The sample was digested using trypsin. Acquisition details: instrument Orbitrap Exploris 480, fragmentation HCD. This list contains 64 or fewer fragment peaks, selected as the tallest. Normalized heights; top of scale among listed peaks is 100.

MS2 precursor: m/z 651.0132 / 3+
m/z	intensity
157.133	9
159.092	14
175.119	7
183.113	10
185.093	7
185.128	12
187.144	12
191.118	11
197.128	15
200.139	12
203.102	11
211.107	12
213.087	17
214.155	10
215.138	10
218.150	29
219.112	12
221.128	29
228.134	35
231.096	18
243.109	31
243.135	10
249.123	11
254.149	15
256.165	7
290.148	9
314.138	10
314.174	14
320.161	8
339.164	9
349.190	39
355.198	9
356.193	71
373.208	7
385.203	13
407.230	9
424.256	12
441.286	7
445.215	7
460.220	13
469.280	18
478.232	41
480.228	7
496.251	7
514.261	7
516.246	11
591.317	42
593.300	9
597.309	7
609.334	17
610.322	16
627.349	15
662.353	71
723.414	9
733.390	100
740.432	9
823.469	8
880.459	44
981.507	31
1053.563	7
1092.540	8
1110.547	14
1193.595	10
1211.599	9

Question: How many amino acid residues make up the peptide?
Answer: Length: 18 residues.

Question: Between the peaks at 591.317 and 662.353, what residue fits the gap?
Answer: The spacing comes out at 71.036. That corresponds to alanine (A), residue mass 71.037.

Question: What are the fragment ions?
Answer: [(218.15, "y(2)"), (349.19, "y(3)"), (478.23, "y(4)"), (591.32, "y(5)"), (662.35, "y(6)"), (733.39, "y(7)"), (880.46, "y(8)"), (981.51, "y(9)"), (1110.55, "y(10)"), (1211.60, "y(11)"), (228.13, "b(2)"), (356.19, "b(3)"), (469.28, "b(4)"), (627.35, "b(6)"), (740.43, "b(7)"), (460.22, "y(4)-H2O"), (1092.54, "y(10)-H2O"), (1193.60, "y(11)-H2O"), (211.11, "b(2)-NH3"), (339.16, "b(3)-NH3"), (609.33, "b(6)-H2O"), (610.32, "b(6)-NH3"), (823.47, "b(8)-H2O"), (1053.56, "b(10)-H2O"), (200.14, "a(2)"), (157.13, "AI-CO internal"), (185.13, "AI internal"), (187.14, "TL-CO internal"), (191.12, "FA-CO internal"), (197.13, "TL-H2O internal"), (203.10, "TE-CO internal"), (213.09, "TE-H2O internal"), (215.14, "TL internal"), (219.11, "FA internal"), (221.13, "TF-CO internal"), (231.10, "TE internal"), (243.11, "NQ internal"), (243.14, "IE internal"), (249.12, "TF internal"), (256.17, "AAI internal"), (290.15, "FAA internal"), (314.17, "AIE internal"), (320.16, "TFA internal"), (373.21, "GTLT internal"), (445.22, "AIEM internal")]

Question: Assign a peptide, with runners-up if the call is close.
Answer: INQIGTLTETFAAIEMAK
Match confidence: 0.99

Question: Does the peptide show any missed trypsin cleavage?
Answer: None.

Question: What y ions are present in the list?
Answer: y2, y3, y4, y5, y6, y7, y8, y9, y10 and y11.

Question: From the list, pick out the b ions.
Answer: b2, b3, b4, b6 and b7.